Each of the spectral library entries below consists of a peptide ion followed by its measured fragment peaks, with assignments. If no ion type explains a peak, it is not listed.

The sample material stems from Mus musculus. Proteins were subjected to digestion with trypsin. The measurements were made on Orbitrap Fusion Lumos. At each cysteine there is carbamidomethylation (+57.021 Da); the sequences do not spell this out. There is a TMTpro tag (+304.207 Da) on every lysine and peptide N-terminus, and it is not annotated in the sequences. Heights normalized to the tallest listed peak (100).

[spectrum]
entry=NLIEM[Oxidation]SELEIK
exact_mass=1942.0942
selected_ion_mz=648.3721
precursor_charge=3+
(199.07;6) "SE-H2O internal"
(215.14;7) "IE-CO internal"
(217.08;7) "SE internal"
(243.13;9) "IE internal"
(259.07;7) "EM[Oxidation]-H2O internal"
(277.08;11) "EM[Oxidation] internal"
(305.21;24) "whole tag"
(419.26;23) "b1"
(451.32;100) "y1"
(504.35;8) "a2"
(532.34;67) "b2"
(564.40;47) "y2"
(617.43;8) "a3"
(645.42;75) "b3"
(675.43;8) "y3-H2O"
(693.45;26) "y3"
(774.47;55) "b4"
(806.53;16) "y4"
(921.50;10) "b5"
(1137.58;10) "b7"
Assignment confidence: very strong

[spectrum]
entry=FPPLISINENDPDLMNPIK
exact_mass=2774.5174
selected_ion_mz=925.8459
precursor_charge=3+
(120.08;27) "Imm-F"
(183.15;16) "PL-CO internal"
(185.09;10) "DP-CO internal"
(201.12;10) "IS internal"
(211.14;11) "PL internal"
(212.10;10) "NP internal"
(213.09;27) "DP internal"
(226.08;9) "NE-H2O internal"
(244.09;11) "NE internal"
(305.21;29) "whole tag"
(326.17;15) "PDL internal"
(421.28;10) "PPLI internal"
(424.29;20) "a1"
(451.32;89) "y1"
(452.28;100) "b1"
(564.40;21) "y2"
(661.46;77) "y3"
(759.47;39) "b4"
(775.50;20) "y4"
(872.55;19) "b5"
(906.54;9) "y5"
(941.58;13) "b6-H2O"
(959.59;10) "b6"
Assignment confidence: very strong

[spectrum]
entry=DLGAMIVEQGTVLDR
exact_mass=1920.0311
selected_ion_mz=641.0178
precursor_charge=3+
(175.12;22) "y1"
(201.12;4) "TV internal"
(229.12;4) "VE internal"
(290.15;5) "y2"
(305.21;8) "whole tag"
(403.23;9) "y3"
(420.24;10) "b1"
(502.30;6) "y4"
(533.32;5) "b2"
(590.35;20) "b3"
(633.39;12) "a4"
(660.37;24) "y6"
(661.38;94) "b4"
(764.43;11) "a5"
(771.40;9) "y7-NH3"
(788.43;22) "y7"
(792.42;100) "b5"
(899.46;10) "y8-H2O"
(905.51;26) "b6"
(917.47;36) "y8"
(1004.57;4) "b7"
(1016.54;30) "y9"
(1129.62;6) "y10"
Assignment confidence: very strong

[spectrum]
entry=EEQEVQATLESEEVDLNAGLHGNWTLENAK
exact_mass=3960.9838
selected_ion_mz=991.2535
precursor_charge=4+
(110.07;10) "Imm-H"
(159.09;4) "Imm-W"
(217.08;5) "ES internal"
(228.13;7) "VQ internal"
(243.13;6) "LE internal"
(259.09;4) "EE internal"
(305.21;10) "whole tag"
(346.12;4) "ESE internal"
(434.26;9) "b1"
(451.32;34) "y1"
(522.36;13) "y2"
(563.30;16) "b2"
(636.40;12) "y3"
(691.36;23) "b3"
(765.44;14) "y4"
(792.40;6) "a4"
(820.40;100) "b4"
(878.53;8) "y5"
(891.47;6) "a5"
(919.47;65) "b5"
(979.57;7) "y6"
(1019.53;4) "a6"
(1047.52;20) "b6"
(1118.56;19) "b7"
(1165.65;4) "y7"
(1201.60;12) "b8-H2O"
(1219.61;7) "b8"
(1336.72;9) "y9"
Assignment confidence: very strong